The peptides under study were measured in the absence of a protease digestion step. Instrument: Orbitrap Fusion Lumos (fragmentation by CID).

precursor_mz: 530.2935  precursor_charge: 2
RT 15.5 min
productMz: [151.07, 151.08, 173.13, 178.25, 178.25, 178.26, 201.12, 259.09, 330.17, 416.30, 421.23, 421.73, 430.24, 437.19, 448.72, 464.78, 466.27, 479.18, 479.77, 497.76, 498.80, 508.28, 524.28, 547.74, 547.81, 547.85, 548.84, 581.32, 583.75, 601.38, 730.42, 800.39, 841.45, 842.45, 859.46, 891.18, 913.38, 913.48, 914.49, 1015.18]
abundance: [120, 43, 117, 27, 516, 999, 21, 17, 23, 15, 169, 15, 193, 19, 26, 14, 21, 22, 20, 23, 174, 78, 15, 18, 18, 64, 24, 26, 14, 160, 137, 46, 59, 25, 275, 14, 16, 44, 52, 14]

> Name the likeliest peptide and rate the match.
TVEEGQRLK 99%

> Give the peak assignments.
859.46: y7
430.24: y7++
421.23: y7-H2O++
601.38: y5
730.42: y6
173.13: a2
841.45: y7-H2O
800.39: b7
913.48: b8
842.45: y7-NH3
330.17: b3
201.12: b2
479.77: y8++
416.30: y3
421.73: y7-NH3++

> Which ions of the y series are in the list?
y3, y5, y6, y7 and y8.

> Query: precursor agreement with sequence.
The calculated m/z is 530.2933, so the error is +0.4 ppm.

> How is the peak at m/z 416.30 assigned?
m/z 416.30 corresponds to y3, i.e. the last 3 residues (RLK), charge 1+.